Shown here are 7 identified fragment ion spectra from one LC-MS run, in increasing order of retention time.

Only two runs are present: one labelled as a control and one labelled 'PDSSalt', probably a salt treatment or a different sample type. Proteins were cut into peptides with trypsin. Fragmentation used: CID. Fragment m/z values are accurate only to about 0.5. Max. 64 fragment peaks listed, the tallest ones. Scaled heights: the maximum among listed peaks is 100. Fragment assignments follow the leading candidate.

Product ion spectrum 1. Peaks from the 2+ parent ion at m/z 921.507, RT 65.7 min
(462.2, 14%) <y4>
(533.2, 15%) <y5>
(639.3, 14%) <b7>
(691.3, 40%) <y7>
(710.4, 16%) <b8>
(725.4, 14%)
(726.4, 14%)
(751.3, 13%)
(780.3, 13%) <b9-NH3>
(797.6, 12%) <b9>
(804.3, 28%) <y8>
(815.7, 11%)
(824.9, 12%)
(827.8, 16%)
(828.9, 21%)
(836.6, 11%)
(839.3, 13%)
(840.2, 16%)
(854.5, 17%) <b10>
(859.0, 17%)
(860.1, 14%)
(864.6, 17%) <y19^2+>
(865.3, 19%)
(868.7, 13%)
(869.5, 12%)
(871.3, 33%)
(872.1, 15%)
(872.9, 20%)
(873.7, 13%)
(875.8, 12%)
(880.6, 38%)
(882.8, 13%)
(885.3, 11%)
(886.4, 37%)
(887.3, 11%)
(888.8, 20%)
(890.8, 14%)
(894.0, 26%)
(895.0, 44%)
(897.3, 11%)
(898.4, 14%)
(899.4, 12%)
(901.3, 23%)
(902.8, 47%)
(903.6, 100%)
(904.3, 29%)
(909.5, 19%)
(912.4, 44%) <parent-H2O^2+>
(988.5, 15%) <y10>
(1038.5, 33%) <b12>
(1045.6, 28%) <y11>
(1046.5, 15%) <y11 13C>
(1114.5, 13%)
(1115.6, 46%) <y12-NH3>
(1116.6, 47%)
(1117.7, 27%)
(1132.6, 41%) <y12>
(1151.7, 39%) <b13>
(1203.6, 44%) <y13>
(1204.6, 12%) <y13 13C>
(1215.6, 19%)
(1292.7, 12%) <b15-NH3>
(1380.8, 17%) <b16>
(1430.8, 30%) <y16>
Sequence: NALIGGIASGALISAASNNK
How sure: almost certain
Runners-up: none found
Mods: none
Calculated mass: 1841.0007 Da
Explained intensity: 39%
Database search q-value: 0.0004

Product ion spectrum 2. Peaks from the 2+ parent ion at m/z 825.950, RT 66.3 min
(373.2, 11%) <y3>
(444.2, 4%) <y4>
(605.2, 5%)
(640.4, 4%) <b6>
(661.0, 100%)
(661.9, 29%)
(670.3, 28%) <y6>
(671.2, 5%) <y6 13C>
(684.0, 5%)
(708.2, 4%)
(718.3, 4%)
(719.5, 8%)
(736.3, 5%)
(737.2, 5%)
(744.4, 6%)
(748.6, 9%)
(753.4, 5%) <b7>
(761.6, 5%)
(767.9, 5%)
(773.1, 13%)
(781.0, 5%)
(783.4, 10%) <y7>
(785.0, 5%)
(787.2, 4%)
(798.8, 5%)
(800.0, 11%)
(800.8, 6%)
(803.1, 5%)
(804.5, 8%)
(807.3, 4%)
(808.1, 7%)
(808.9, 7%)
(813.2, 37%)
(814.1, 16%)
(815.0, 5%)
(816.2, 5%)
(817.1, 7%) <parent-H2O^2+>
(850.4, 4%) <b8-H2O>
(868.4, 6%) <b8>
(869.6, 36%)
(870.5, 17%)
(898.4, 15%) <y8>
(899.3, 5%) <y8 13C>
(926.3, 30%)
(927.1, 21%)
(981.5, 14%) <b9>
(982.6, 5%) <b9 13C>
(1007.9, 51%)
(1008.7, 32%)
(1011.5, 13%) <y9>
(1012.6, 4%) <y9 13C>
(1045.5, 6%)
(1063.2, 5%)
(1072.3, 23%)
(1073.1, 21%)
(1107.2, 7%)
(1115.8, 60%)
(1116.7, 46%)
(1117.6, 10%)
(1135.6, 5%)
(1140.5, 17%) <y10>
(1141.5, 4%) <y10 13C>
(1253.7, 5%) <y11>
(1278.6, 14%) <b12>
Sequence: VLGQLELDLPEAPEK
How sure: highly likely
Runners-up: none found
Mods: none
Calculated mass: 1649.8876 Da
Explained intensity: 21%
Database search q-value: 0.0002

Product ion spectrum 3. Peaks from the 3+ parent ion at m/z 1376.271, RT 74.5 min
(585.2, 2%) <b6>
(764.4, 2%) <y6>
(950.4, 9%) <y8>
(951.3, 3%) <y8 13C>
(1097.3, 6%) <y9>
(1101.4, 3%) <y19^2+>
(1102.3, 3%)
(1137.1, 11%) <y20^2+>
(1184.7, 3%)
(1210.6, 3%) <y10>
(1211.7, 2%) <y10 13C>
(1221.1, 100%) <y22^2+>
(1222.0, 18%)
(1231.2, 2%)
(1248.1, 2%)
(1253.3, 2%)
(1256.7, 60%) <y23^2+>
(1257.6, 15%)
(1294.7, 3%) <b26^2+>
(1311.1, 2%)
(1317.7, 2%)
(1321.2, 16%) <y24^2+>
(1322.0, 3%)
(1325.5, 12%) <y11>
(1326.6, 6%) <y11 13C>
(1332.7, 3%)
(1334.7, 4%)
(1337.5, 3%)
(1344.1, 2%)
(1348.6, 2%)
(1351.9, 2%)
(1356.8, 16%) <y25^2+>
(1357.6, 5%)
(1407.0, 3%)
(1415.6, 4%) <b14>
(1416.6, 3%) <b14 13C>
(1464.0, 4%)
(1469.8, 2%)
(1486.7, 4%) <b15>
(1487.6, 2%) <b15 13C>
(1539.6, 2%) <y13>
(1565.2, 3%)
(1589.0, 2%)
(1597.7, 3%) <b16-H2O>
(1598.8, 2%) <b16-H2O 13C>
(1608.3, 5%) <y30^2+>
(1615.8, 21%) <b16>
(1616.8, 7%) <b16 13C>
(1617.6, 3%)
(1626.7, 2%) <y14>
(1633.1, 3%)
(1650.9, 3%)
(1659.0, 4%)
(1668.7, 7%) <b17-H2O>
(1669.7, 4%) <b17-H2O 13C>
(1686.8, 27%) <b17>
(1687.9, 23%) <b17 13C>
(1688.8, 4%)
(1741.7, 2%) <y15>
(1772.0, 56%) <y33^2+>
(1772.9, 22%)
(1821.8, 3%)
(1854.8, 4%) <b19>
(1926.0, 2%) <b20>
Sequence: VLSSVVPETSTTDVAEAPAADDDDDSDVDLFGEETEEEK
How sure: highly likely
Runners-up: none found
Mods: none
Calculated mass: 4125.7921 Da
Explained intensity: 77%
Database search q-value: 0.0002

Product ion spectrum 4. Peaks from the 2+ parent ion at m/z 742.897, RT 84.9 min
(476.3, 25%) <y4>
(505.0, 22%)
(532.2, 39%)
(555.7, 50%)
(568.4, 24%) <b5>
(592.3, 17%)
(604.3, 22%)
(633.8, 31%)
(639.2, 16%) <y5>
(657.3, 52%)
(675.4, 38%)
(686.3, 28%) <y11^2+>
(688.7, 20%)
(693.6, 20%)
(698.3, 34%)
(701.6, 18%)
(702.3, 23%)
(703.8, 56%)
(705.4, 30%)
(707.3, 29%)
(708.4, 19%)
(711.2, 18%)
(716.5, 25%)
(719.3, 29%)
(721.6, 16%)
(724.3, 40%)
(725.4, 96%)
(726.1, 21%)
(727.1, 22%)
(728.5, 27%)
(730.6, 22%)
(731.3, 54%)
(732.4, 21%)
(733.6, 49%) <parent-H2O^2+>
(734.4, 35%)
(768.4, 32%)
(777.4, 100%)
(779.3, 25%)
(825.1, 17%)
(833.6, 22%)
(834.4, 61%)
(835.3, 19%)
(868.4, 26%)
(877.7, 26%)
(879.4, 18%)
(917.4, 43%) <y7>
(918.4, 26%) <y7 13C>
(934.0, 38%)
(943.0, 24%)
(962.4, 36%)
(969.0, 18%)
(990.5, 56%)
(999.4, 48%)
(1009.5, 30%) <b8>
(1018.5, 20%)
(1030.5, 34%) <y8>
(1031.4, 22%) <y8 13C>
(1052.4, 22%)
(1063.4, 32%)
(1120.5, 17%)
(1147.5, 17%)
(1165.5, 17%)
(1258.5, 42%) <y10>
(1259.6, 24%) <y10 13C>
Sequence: ILDILDYYLSEK
How sure: highly likely
Runners-up: none found
Mods: none
Calculated mass: 1483.7810 Da
Explained intensity: 18%
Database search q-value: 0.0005

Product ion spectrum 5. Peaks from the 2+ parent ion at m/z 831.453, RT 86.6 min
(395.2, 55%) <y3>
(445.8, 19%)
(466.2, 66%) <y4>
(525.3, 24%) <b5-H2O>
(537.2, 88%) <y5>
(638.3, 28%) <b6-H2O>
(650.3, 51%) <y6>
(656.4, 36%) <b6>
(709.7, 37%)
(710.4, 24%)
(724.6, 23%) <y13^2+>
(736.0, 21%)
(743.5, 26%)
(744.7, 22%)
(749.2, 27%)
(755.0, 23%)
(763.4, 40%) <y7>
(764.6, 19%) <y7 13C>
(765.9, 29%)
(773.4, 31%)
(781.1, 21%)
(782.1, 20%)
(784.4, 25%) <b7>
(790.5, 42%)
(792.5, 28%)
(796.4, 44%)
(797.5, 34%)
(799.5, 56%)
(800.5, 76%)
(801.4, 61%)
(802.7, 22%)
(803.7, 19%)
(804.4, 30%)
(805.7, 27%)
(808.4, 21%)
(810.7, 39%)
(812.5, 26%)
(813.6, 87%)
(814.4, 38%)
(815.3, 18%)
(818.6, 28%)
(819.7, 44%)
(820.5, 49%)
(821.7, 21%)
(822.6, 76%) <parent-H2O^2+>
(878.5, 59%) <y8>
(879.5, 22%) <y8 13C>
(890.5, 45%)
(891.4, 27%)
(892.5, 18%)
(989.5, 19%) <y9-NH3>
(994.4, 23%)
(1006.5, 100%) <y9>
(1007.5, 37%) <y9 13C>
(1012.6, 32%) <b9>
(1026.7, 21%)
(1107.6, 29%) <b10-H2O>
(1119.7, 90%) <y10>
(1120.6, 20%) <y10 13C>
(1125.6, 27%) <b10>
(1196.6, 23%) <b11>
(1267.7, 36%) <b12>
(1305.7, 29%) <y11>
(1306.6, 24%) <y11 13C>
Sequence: LTAAWLQDLLAAGYR
How sure: almost certain
Runners-up: none found
Mods: none
Calculated mass: 1660.8937 Da
Explained intensity: 46%
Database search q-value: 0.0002

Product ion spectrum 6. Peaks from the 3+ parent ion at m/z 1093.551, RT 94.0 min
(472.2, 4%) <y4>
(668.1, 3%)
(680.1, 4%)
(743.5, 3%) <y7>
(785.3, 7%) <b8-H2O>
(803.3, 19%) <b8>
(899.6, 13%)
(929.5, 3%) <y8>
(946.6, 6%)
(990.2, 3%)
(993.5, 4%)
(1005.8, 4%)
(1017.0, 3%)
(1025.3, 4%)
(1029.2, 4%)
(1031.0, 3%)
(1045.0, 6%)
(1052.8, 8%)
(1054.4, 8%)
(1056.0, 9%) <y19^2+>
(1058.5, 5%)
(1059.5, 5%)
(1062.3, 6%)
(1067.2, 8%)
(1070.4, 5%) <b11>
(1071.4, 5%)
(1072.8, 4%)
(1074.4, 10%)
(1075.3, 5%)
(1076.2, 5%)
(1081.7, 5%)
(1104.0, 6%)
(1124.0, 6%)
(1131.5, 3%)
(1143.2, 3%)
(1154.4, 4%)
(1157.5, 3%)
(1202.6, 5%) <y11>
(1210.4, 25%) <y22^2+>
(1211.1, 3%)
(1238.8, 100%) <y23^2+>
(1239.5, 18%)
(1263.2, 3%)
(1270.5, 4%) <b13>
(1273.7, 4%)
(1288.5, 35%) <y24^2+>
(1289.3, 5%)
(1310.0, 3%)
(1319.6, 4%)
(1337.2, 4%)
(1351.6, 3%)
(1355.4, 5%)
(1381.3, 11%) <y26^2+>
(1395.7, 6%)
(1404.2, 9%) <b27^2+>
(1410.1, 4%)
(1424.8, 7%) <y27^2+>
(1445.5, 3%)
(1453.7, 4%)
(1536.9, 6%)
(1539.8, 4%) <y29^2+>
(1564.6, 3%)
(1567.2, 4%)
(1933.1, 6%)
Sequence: AETESGEVGPLVTEADIQHIVSSWTGIPVEK
How sure: almost certain
Runners-up: none found
Mods: none
Calculated mass: 3277.6354 Da
Explained intensity: 50%
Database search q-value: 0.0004

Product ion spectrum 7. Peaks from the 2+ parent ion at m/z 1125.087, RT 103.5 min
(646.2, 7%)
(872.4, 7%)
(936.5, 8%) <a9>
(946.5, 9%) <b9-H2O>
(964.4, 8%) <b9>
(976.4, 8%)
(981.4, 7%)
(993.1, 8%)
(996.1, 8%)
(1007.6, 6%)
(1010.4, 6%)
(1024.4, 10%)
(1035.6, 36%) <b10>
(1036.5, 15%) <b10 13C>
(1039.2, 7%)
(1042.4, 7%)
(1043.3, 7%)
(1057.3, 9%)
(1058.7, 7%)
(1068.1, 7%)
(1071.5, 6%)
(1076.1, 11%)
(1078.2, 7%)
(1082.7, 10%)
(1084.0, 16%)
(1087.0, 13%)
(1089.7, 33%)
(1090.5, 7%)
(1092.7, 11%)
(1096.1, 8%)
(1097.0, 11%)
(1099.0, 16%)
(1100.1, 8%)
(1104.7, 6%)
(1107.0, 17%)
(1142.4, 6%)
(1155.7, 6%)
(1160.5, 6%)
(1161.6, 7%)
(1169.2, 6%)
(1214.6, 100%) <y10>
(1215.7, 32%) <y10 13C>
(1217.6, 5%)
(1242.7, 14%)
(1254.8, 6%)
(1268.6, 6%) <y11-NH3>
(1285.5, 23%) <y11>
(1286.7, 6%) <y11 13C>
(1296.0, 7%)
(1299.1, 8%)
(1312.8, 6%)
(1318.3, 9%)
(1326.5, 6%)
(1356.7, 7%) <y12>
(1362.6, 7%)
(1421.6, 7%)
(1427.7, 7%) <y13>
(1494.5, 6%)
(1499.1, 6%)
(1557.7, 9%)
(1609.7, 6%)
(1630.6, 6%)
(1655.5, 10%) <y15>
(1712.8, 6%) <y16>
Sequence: LIYFGPMAAAPPFDLEDLLR
How sure: highly likely
Runners-up: none found
Mods: none
Calculated mass: 2248.1602 Da
Explained intensity: 39%
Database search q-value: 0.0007